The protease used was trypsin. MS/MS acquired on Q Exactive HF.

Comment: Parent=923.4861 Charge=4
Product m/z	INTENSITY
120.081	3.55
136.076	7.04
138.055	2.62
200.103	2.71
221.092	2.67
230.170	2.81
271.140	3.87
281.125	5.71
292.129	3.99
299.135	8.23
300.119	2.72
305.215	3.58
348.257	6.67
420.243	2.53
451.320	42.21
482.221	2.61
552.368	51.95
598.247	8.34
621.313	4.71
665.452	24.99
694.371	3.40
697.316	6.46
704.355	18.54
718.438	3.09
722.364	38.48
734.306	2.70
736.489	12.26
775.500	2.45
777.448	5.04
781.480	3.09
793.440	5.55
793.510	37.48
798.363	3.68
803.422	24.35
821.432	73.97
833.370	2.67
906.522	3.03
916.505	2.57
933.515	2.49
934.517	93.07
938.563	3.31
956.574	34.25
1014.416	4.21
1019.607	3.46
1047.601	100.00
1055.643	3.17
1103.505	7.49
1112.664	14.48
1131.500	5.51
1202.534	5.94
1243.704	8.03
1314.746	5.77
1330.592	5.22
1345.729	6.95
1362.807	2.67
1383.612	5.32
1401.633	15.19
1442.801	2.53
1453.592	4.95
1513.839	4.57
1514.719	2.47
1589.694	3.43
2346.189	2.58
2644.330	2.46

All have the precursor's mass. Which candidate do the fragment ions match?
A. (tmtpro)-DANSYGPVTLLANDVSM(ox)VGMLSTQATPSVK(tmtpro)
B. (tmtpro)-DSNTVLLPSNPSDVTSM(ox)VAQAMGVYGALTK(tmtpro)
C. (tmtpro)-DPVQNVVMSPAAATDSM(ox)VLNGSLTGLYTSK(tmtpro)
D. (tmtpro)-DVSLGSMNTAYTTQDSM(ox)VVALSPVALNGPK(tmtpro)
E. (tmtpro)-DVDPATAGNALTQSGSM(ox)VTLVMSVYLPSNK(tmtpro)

Best fit: B

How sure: 99%
What each peak is:
m/z 1047.601: b7
m/z 934.517: b6
m/z 821.432: b5
m/z 552.368: y2
m/z 451.320: y1
m/z 722.364: b4
m/z 793.510: y5
m/z 956.574: y6
m/z 665.452: y3
m/z 803.422: b5-18
m/z 704.355: b4-18
m/z 1112.664: y8
m/z 736.489: y4
m/z 598.247: int. PSNPSD
m/z 299.135: int. PSN
m/z 1243.704: y9
m/z 136.076: imm(Y)
m/z 1345.729: b10
m/z 1314.746: y10
m/z 281.125: int. PSN-18
m/z 793.440: a5
m/z 621.313: b3
m/z 1513.839: y12
m/z 292.129: int. YGA
m/z 271.140: int. AQA
m/z 305.215: intact tag
m/z 1019.607: a7
m/z 694.371: a4
m/z 938.563: y6-18
m/z 1055.643: y7
m/z 906.522: a6
m/z 300.119: int. PSD
m/z 200.103: int. AQ
m/z 221.092: int. YG
m/z 2346.189: y20
m/z 916.505: b6-18
m/z 420.243: b1
m/z 2644.330: y23
m/z 775.500: y5-18